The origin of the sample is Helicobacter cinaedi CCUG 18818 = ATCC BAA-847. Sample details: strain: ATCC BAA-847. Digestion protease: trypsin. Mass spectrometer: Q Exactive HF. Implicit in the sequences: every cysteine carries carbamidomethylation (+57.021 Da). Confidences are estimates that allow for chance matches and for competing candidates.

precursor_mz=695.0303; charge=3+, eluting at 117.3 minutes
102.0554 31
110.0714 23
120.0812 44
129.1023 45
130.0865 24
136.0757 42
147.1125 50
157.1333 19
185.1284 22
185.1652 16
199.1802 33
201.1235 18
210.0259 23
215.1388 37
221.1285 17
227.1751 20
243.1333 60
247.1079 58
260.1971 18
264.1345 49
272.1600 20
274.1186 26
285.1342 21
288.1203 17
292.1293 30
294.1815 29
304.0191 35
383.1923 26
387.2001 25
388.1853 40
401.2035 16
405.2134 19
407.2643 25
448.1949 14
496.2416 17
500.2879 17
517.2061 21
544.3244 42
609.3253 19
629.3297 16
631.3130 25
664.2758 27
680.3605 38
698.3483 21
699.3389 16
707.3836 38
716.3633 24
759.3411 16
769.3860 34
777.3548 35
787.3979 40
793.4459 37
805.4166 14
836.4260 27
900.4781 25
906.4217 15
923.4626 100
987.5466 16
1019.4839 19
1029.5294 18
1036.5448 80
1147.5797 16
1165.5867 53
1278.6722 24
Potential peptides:
  QYILESALELSEYHFIK [99%]
Modified residues: none; Elemental formula: C98H147N21O29; Theoretical neutral mass: 2082.0674 Da; Precursor mass error: +0.8 ppm; Explained intensity: 71%; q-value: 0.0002; Source protein: DUF4105 domain-containing protein (HCBAA847_0541, A0AAI8MLI7); Position in protein: 398-414; Neutral mass: 2082.069 Da; Order not shown by the fragments: Q1-Y2, L4-A7
Fragment ions:
  102.06 imm E
  110.07 imm H
  120.08 imm F
  129.10 y1-H2O
  130.09 y1-NH3
  136.08 imm Y
  147.11 y1
  157.13 internal AL-CO
  185.13 internal AL
  199.18 internal IL-CO
  201.12 internal LS
  215.14 internal LE-CO
  227.18 internal IL
  243.13 internal LE
  260.20 y2
  264.13 a2
  272.16 internal SAL
  274.12 b2-H2O
  285.13 internal HF
  288.12 internal ESA
  292.13 b2
  387.20 b3-H2O
  388.19 b3-NH3
  401.20 internal LESA
  405.21 b3
  407.26 y3
  448.19 internal YHF
  500.29 b4-H2O
  517.21 internal SEYH
  544.32 y4
  629.33 b5-H2O
  707.38 y5
  716.36 b6-H2O
  787.40 b7-H2O
  805.42 b7
  836.43 y6
  900.48 b8-H2O
  923.46 y7
  1029.53 b9-H2O
  1036.54 y8
  1147.58 y9-H2O
  1165.59 y9
  1278.67 y10